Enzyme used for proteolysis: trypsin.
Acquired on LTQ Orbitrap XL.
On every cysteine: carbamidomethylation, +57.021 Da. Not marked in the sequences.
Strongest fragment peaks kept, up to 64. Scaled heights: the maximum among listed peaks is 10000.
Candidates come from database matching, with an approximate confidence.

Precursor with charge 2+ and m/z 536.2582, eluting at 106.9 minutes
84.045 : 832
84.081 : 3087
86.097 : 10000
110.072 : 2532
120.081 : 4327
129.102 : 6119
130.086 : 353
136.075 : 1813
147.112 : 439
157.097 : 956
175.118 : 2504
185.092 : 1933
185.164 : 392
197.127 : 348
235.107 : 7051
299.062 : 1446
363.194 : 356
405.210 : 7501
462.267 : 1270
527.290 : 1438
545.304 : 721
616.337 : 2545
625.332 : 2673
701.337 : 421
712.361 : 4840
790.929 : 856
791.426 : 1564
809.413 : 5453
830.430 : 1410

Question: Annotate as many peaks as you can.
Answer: 175.118 is y(1) | 363.194 is y(3) | 462.267 is y(4) | 625.332 is y(5) | 712.361 is y(6) | 809.413 is y(7) | 405.210 is y(7)^2 | 235.107 is a(2) | 157.097 is int. PS-CO | 185.092 is int. PS | 120.081 is immonium F | 136.075 is immonium Y

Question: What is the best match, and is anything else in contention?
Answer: DFPSYVSTR
Confidence: 99%